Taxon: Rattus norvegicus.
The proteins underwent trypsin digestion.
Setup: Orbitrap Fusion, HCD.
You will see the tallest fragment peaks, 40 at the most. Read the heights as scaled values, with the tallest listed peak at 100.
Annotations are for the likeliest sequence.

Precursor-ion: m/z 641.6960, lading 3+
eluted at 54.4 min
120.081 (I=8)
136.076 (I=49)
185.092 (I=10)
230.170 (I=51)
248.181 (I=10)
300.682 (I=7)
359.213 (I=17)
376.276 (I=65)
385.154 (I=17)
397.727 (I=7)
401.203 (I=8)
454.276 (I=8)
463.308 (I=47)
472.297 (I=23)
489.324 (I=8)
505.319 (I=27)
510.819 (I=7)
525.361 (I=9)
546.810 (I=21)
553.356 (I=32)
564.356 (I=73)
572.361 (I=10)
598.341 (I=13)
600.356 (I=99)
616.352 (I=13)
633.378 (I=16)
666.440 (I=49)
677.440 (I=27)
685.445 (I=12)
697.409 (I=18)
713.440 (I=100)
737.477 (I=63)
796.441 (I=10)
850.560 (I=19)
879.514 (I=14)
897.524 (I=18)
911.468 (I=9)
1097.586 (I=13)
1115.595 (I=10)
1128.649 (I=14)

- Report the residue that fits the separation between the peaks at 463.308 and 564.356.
  The gap equals 101.048 and corresponds to threonine (T), which has a residue mass of 101.048.

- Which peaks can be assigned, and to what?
  185.09 = internal PS, 230.17 = whole tag, 359.21 = b1, 376.28 = y1, 463.31 = y2, 472.30 = b2, 564.36 = y3, 572.36 = a3, 600.36 = b3, 677.44 = y4, 685.45 = a4, 713.44 = b4, 879.51 = b6-H2O, 897.52 = b6, 1097.59 = b8-H2O, 1115.60 = b8

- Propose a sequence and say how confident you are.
  [TMT6plex]-ELQLPSMSMLTSK[TMT6plex]
Certainty: 0.99

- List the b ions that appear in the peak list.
  b1, b2, b3, b4, b6 and b8.

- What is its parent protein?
  E3 ubiquitin-protein ligase HUWE1 (Huwe1, P51593), residues 3782 to 3794; number of other genes with the same peptide: 1.

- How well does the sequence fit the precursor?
  Error +2.0 ppm vs. calculated m/z 641.6947.